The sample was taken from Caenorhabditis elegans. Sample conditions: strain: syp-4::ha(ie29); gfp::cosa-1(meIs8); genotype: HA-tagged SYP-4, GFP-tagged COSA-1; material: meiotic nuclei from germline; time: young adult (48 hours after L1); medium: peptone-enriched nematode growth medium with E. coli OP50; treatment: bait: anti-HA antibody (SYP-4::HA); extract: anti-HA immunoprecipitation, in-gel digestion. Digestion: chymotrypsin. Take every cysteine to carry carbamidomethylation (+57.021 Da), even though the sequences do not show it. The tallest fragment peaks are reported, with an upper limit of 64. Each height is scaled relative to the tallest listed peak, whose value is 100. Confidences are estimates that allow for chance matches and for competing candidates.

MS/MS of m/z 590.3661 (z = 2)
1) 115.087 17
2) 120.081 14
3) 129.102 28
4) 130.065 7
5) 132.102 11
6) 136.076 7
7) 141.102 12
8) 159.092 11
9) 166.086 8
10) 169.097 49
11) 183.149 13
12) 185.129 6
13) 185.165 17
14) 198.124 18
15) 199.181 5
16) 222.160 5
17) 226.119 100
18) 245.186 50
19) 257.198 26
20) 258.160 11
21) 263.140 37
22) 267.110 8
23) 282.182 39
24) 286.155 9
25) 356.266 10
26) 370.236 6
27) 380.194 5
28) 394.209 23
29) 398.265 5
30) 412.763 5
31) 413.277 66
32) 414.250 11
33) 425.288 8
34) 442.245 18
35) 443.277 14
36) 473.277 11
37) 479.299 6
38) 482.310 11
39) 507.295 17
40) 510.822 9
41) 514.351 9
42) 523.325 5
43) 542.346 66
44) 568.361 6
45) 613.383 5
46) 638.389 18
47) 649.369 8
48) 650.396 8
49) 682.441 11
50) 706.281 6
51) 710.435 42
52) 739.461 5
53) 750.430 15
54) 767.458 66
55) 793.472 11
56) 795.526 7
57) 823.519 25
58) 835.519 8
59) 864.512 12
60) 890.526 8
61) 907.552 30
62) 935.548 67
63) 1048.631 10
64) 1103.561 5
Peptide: KKWVPQPALL, near certain
Monoisotopic mass: 1178.7176 Da
Protein's organism: Caenorhabditis elegans
Precursor neutral mass: 1178.718 Da
Residues the ladder does not order: P5-Q6
Peak annotations:
* 132.102 = y1
* 245.186 = y2
* 413.277 = y4
* 638.389 = y6
* 257.198 = b2
* 443.277 = b3
* 542.346 = b4
* 767.458 = b6
* 864.512 = b7
* 935.548 = b8
* 1048.631 = b9
* 750.430 = b6-NH3
* 514.351 = a4
* 739.461 = a6
* 907.552 = a8
* 282.182 = internal PAL
* 394.209 = internal PQPA
* 414.250 = internal KWV
* 507.295 = internal PQPAL
* 159.092 = Imm-W